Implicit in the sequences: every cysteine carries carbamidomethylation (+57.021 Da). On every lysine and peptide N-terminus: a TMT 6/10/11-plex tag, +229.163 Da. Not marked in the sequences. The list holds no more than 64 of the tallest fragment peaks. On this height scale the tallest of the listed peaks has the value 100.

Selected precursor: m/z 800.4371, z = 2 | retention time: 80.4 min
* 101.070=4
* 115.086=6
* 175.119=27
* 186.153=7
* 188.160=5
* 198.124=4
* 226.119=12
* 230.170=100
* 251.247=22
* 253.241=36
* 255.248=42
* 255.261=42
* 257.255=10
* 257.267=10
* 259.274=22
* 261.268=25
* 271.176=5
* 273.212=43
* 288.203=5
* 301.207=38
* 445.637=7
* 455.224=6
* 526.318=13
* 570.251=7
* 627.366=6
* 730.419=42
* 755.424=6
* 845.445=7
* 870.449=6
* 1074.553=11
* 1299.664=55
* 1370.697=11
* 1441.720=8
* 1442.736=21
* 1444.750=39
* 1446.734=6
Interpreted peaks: 175.119: y1 +R | 288.203: y2 +I | 730.419: y6 | 845.445: y7 +D | 1074.553: y9 +TQ | 1299.664: y11 +PQ | 301.207: b1 +A | 526.318: b3 +PQ | 627.366: b4 +T | 755.424: b5 +Q | 870.449: b6 +D | 271.176: y2-NH3 | 273.212: a1 | 455.224: int(PQTQ) | 570.251: int(PQTQD) | 101.070: immonium Q | 230.170: tag ion
Putative peptide: APQTQDQNSIIR (confidence 0.99)
Modifications: only the fixed ones | Theoretical neutral mass: 1598.8579 Da | Error: +1.1 ppm | Cleavages seen: 7 of 11 | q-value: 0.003 | Measured neutral mass: 1598.860 Da | Termini: one end was not made by the enzyme

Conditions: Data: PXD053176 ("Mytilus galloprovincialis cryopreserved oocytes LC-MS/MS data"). The biological source of the sample is Mytilus galloprovincialis. The protease here was trypsin. Instrument for these spectra: LTQ Orbitrap Elite.